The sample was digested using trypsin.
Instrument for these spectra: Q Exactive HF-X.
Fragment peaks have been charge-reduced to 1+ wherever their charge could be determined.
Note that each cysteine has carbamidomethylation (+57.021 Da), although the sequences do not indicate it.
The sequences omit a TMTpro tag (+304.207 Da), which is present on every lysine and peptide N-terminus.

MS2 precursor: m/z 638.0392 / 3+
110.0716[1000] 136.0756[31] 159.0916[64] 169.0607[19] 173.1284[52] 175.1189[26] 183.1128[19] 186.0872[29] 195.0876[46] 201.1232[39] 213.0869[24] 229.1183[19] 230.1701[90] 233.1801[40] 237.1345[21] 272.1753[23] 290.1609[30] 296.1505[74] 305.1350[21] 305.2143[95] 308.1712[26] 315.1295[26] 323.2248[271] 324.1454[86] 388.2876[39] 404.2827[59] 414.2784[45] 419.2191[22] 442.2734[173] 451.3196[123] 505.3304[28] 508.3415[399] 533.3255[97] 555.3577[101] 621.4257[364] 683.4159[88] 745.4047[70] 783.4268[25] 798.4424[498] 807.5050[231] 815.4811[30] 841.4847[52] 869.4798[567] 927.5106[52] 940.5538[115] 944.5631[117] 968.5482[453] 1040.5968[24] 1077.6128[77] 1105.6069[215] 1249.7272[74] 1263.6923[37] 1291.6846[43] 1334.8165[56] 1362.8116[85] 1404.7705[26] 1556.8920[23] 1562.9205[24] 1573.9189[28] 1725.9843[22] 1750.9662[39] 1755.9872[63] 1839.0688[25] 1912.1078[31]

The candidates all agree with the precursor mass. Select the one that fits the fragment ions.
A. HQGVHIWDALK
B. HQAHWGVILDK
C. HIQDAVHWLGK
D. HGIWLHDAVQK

The answer is HIQDAVHWLGK, option C. For the b and y ions, the match counts are 2 for A, 2 for B, 14 for C and 3 for D.

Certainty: 0.99
Fragment annotation: imm(H) at 110.0716, imm(W) at 159.0916, internal VH at 237.1345, internal HW-CO at 296.1505, cleaved tag at 305.2143, internal AVH at 308.1712, internal QDA at 315.1295, internal HW at 324.1454, a1 at 414.2784, b1 at 442.2734, y1 at 451.3196, y2 at 508.3415, b2 at 555.3577, y3 at 621.4257, b3 at 683.4159, b4 at 798.4424, y4 at 807.5050, a5 at 841.4847, b5 at 869.4798, a6 at 940.5538, y5 at 944.5631, b6 at 968.5482, a7 at 1077.6128, b7 at 1105.6069, a8 at 1263.6923, b8 at 1291.6846, b9 at 1404.7705, precursor at 1912.1078